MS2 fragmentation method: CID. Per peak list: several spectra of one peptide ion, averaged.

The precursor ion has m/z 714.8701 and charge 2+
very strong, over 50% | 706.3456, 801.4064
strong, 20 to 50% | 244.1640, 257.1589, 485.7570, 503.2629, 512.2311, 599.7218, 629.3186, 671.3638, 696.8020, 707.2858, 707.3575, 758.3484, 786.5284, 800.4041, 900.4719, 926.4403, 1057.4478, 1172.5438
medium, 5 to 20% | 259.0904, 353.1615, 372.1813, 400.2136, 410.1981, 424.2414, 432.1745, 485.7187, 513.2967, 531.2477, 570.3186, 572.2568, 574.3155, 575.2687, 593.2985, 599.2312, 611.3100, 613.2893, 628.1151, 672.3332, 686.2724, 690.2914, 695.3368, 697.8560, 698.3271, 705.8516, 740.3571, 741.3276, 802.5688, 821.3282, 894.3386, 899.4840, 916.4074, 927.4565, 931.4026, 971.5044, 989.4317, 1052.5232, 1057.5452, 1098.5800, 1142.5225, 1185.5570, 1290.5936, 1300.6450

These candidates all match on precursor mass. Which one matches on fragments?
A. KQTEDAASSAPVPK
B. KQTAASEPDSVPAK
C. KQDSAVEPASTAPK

Answer: C
The b and y ions that match come to 7 for A, 3 for B and 17 for C.

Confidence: confident
Marked peaks:
| m/z | ion |
|---|---|
| 244.1640 | y2 |
| 257.1589 | b2 |
| 372.1813 | b3 |
| 485.7570 | y10^2 |
| 503.2629 | y5 |
| 512.2311 | b5-H2O |
| 574.3155 | y6 |
| 593.2985 | b12^2 |
| 611.3100 | b6-H2O |
| 629.3186 | b6 |
| 671.3638 | y7 |
| 705.8516 | prec-H2O^2 |
| 706.3456 | prec-NH3^2 |
| 740.3571 | b7-H2O |
| 741.3276 | b7-NH3 |
| 758.3484 | b7 |
| 800.4041 | y8 |
| 899.4840 | y9 |
| 926.4403 | b9 |
| 927.4565 | b9 iso1 |
| 1057.5452 | y11 |
| 1172.5438 | y12 |
| 1185.5570 | b12 |
| 1300.6450 | y13 |